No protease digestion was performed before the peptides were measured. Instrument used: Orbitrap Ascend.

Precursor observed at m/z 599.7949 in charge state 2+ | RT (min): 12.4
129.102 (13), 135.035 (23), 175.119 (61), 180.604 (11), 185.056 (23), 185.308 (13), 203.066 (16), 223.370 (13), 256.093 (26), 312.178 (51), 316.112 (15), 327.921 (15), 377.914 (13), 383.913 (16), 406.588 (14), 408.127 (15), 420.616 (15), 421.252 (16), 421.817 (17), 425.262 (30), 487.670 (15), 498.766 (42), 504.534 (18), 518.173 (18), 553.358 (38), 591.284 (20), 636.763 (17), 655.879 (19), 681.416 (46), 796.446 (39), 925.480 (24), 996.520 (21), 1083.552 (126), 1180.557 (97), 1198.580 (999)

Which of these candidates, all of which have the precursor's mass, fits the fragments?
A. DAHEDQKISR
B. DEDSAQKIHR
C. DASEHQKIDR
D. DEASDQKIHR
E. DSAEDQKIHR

E; DSAEDQKIHR.

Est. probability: 99%
Fragment matches:
- y1, 175.119
- b2-H2O, 185.056
- b2, 203.066
- b3-H2O, 256.093
- y2, 312.178
- AED internal, 316.112
- y3, 425.262
- y8(2+), 498.766
- b5, 518.173
- y4, 553.358
- parent-NH3(2+), 591.284
- y5, 681.416
- y6, 796.446
- y7, 925.480
- y8, 996.520
- y9, 1083.552
- parent, 1198.580